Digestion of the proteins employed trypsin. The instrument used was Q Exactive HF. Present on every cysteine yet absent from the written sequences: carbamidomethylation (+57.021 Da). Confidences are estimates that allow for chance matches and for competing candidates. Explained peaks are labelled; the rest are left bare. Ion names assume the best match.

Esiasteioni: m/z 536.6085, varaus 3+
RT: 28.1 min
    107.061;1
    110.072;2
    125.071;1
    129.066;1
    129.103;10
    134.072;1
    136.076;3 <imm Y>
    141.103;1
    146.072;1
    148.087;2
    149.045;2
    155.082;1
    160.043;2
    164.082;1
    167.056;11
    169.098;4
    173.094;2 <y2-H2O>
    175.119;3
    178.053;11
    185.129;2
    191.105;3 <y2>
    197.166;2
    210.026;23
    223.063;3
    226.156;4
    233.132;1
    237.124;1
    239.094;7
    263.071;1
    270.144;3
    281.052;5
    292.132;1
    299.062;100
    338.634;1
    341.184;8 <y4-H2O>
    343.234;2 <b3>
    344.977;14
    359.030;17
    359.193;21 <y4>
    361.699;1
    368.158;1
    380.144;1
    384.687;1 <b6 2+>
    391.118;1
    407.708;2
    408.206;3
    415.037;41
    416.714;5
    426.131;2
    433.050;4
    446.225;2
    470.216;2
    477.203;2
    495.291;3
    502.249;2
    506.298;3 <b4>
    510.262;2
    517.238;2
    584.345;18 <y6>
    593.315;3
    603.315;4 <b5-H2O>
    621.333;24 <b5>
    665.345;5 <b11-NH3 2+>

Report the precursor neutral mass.
With 1.00728 as the proton mass, (m/z − 1.00728) × 3 = 1606.804 Da.

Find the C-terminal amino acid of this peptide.
The residue is alanine (A).

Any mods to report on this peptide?
Yes. To report: oxidation on M6.

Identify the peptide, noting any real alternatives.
{"KITYDM(ox)QQPKPATA": 0.99}

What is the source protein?
Mitochondrial pyruvate carrier (CHLRE_10g433400v5, A0A2K3DA07), residues 93 to 106.

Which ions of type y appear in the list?
y2, y4 and y6.